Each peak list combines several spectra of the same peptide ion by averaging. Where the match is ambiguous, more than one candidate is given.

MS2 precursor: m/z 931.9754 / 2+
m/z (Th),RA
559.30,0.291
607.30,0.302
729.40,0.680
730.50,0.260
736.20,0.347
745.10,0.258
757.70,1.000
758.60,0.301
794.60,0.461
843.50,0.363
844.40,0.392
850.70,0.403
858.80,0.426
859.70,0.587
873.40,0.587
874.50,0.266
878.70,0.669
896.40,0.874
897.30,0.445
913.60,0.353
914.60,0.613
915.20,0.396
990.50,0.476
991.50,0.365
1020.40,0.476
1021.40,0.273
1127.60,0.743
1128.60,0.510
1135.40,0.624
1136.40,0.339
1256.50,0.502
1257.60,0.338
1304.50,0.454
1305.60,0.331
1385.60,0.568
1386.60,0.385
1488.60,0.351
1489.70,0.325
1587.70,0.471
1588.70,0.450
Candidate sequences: {"YWKEEHFNGIALVEK": "near certain, 99%"}
Modifications: none | Intensity explained: 57% | Bond coverage: 9 of 14 | Species: Rattus norvegicus | Order not shown by the fragments: Y1-K3, G9-I10, A11-L12, E14-K15
Assigned peaks:
559.30	y5
607.30	b4
729.40	y7
730.50	y7 M+1
736.20	b5
745.10	b12(2+)
843.50	y8
873.40	b6
874.50	b6 M+1
990.50	y9
991.50	y9 M+1
1020.40	b7
1021.40	b7 M+1
1127.60	y10
1128.60	y10 M+1
1256.50	y11
1257.60	y11 M+1
1304.50	b10
1305.60	b10 M+1
1385.60	y12
1386.60	y12 M+1
1488.60	b12
1489.70	b12 M+1
1587.70	b13
1588.70	b13 M+1

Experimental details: The sample is from Rattus norvegicus. Fragmentation | CID. Fragment masses are of low resolution, good to about 0.5 m/z.